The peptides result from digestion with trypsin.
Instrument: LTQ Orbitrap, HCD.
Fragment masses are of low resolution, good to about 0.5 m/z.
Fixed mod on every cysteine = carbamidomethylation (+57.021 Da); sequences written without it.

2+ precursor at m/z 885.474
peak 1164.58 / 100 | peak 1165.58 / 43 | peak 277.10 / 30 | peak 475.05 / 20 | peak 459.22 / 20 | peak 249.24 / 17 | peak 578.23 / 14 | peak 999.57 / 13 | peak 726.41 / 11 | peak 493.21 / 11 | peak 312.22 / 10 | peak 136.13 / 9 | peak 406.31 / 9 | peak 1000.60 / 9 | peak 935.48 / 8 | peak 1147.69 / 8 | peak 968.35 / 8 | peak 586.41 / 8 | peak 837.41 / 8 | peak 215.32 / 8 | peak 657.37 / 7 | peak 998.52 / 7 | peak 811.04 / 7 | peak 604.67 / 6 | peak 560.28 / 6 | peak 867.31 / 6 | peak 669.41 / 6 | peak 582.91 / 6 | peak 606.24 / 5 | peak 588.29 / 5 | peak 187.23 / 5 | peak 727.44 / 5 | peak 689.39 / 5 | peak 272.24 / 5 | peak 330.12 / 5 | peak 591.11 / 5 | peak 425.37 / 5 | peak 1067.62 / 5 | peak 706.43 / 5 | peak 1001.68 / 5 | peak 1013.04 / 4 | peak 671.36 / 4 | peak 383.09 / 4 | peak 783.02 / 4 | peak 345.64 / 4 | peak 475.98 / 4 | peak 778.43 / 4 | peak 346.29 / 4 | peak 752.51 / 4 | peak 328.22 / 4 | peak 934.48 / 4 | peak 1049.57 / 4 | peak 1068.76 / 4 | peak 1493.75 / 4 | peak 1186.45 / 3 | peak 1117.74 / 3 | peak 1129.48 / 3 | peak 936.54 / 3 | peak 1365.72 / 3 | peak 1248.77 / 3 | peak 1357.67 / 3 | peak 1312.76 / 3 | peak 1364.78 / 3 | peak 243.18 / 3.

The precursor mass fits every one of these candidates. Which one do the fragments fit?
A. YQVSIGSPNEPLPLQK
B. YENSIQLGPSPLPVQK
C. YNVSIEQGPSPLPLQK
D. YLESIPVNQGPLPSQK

Pick D, YLESIPVNQGPLPSQK.

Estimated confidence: 99%
Assigned peaks:
ion	m/z
a2	249.24
b2	277.10
b3	406.31
y4	459.22
b4-H2O	475.05
b4-H2O 13C	475.98
b4	493.21
a5	578.23
y11^2	582.91
b5-H2O	588.29
b5	606.24
y6	669.41
y7	726.41
y7 13C	727.44
y8-NH3	837.41
y10-H2O	1049.57
y10	1067.62
y10 13C	1068.76
y11-NH3	1147.69
y11	1164.58
y11 13C	1165.58
y13	1364.78
y14	1493.75